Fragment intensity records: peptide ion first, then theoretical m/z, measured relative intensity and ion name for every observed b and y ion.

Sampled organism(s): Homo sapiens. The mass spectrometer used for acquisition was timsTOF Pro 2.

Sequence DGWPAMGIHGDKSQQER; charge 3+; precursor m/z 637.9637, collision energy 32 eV
304.162 / 19 "y2"
359.135 / 13 "b3"
388.206 / 33 "y6²⁺"
432.220 / 27 "y3"
456.188 / 12 "b4"
542.760 / 47 "y9²⁺"
560.279 / 5 "y4"
599.302 / 14 "y10²⁺"
627.813 / 23 "y11²⁺"
647.311 / 6 "y5"
693.333 / 19 "y12²⁺"
728.852 / 37 "y13²⁺"
775.406 / 32 "y6"
777.378 / 100 "y14²⁺"
828.371 / 22 "b8"
890.433 / 5 "y7"
947.454 / 35 "y8"
1084.513 / 30 "y9"
1197.597 / 12 "y10"
1254.619 / 6 "y11"
1385.659 / 12 "y12"
1456.696 / 5 "y13"

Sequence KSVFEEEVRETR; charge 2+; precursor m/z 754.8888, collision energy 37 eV
175.119 / 75 "y1"
276.167 / 72 "y2"
315.203 / 30 "b3"
462.271 / 23 "b4"
591.314 / 100 "b5"
660.379 / 58 "y5"
720.356 / 45 "b6"
789.421 / 21 "y6"
1233.611 / 75 "b10"
1334.659 / 87 "b11"
1380.675 / 19 "y11"

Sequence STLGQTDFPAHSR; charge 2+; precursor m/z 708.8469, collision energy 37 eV
399.210 / 100 "y3"
470.247 / 73 "y4"
567.300 / 80 "y5"
703.326 / 64 "b7"
714.368 / 53 "y6"
930.443 / 83 "y8"
1058.501 / 39 "y9"

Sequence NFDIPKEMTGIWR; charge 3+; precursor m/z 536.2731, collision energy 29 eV
262.119 / 100 "b2"
361.198 / 34 "y2"
377.146 / 15 "b3"
474.282 / 74 "y3"
531.304 / 35 "y4"
559.295 / 63 "y9²⁺"
587.282 / 38 "b5"
632.352 / 32 "y5"
763.392 / 58 "y6"
892.435 / 23 "y7"
1020.530 / 43 "y8"
1117.582 / 38 "y9"

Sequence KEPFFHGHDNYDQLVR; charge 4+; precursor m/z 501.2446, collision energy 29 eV
258.145 / 34 "b2"
274.187 / 64 "y2"
387.271 / 56 "y3"
502.266 / 41 "b4"
515.330 / 100 "y4"
630.357 / 82 "y5"
649.334 / 49 "b5"
786.393 / 24 "b6"
793.420 / 46 "y6"
980.474 / 49 "b8"

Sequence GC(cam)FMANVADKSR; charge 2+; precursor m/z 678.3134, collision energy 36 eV
262.151 / 79 "y2"
365.128 / 81 "b3"
390.246 / 71 "y3"
496.168 / 34 "b4"
505.273 / 13 "y4"
576.310 / 38 "y5"
675.378 / 53 "y6"
681.248 / 32 "b6"
780.317 / 31 "b7"
789.421 / 13 "y7"
860.458 / 100 "y8"
991.499 / 91 "y9"
1138.567 / 13 "y10"
1181.508 / 60 "b11"

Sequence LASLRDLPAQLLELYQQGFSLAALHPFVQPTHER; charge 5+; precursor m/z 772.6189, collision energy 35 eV
441.220 / 55 "y3"
507.262 / 71 "y8²⁺"
533.306 / 45 "b10²⁺"
541.346 / 30 "b5"
555.788 / 47 "y9²⁺"
589.848 / 100 "b11²⁺"
624.318 / 34 "y10²⁺"
639.321 / 32 "y5"
646.390 / 51 "b12²⁺"
656.373 / 93 "b6"
710.912 / 59 "b13²⁺"
716.378 / 14 "y12²⁺"
751.897 / 43 "y13²⁺"
769.457 / 80 "b7"
808.439 / 18 "y14²⁺"
851.955 / 37 "y15²⁺"
866.509 / 13 "b8"
925.489 / 14 "y16²⁺"
937.547 / 13 "b9"
954.000 / 28 "y17²⁺"
1013.516 / 33 "y8"
1018.029 / 42 "y18²⁺"
1065.605 / 47 "b10"
1082.058 / 63 "y19²⁺"
1110.569 / 43 "y9"
1178.689 / 34 "b11"
1220.132 / 14 "y21²⁺"